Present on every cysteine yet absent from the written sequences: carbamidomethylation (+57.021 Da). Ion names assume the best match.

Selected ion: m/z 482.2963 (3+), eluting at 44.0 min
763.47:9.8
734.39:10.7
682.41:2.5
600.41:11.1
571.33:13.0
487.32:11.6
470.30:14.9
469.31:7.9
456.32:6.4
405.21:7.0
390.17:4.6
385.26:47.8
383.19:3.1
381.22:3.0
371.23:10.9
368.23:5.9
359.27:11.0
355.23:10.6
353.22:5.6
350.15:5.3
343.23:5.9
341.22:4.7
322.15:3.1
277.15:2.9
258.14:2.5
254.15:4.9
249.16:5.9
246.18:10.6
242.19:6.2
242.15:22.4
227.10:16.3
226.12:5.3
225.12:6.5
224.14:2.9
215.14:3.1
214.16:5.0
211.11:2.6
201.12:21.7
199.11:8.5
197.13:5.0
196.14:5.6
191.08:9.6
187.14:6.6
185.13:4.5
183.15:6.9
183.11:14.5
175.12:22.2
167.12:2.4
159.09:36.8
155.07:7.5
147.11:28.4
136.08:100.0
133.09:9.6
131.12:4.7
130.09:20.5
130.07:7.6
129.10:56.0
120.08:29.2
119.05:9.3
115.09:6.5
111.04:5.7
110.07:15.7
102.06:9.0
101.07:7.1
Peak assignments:
* 136.08 = imm. Y
* 129.10 = y1-H2O
* 147.11 = y1
* 130.09 = y1-NH3
* 470.30 = y4-NH3
* 487.32 = y4
* 600.41 = y5
* 359.27 = y3
* 355.23 = internal-LQL
* 246.18 = y2
* 763.47 = y6
* 102.06 = imm. E
* 469.31 = y4-H2O
* 101.07 = imm. Q
* 405.21 = internal-YLQ
* 456.32 = b4
* 242.19 = b2
* 343.23 = internal-KLT
* 341.22 = internal-QLV
* 390.17 = internal-PEY
* 682.41 = b6
Leading candidate: LKLTPEYLQLVK
Match probability: 99%
Chemical formula: C69H117N15O18; Monoisotopic mass: 1443.8701 Da; Mass error: -2.1 ppm; Backbone bonds with an ion: 8 of 11; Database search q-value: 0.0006; Neutral mass: 1443.867 Da; Residues the ladder does not order: L1-K2, L3-T4, P5-E6

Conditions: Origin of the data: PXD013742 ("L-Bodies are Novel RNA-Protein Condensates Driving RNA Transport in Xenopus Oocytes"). This sample is of Xenopus laevis origin. Experimental condition: material: oocyte lysate, cross-linked, size-exclusion void-volume fractions; time: stage II oocyte. The digest was prepared with trypsin. The instrument was Q Exactive.